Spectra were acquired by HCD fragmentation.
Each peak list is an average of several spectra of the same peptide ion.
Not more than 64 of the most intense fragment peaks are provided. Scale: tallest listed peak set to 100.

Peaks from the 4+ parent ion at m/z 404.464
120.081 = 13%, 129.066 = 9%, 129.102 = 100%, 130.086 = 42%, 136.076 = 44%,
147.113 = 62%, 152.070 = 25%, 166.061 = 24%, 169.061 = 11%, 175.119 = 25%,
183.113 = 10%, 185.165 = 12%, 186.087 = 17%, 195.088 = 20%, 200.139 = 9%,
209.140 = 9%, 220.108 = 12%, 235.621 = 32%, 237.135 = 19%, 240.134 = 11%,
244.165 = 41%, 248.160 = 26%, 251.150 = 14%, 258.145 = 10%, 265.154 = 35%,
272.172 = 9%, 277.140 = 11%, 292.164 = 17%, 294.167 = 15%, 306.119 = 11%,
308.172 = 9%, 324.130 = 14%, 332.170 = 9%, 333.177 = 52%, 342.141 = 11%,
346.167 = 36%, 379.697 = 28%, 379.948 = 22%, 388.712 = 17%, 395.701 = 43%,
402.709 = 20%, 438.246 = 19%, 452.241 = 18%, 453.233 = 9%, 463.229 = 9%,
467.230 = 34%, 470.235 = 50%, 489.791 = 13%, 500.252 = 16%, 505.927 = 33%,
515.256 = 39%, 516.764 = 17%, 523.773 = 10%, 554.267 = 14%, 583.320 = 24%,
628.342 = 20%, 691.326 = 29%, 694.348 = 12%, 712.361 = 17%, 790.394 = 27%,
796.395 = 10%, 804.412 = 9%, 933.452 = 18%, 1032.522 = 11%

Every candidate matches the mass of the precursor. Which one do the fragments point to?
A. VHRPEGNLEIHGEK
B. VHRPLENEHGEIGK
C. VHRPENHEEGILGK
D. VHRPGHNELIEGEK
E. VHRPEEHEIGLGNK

The answer is A. A count of matched b and y ions gives 14 for A, 3 for B, 5 for C, 5 for D and 4 for E.

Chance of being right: 0.99
Marked peaks: 147.113 y1; 333.177 y3; 470.235 y4; 235.621 y4++; 583.320 y5; 292.164 y5++; 712.361 y6; 505.927 y13+++; 379.697 y13++++; 237.135 b2; 790.394 b7; 395.701 b7++; 452.241 b8++; 1032.522 b9; 516.764 b9++; 129.102 y1-H2O; 130.086 y1-NH3; 258.145 y2-H2O; 694.348 y6-H2O; 209.140 a2; 306.119 internal HGE-H2O; 308.172 internal IHG; 324.130 internal HGE; 379.948 y13++++ isotope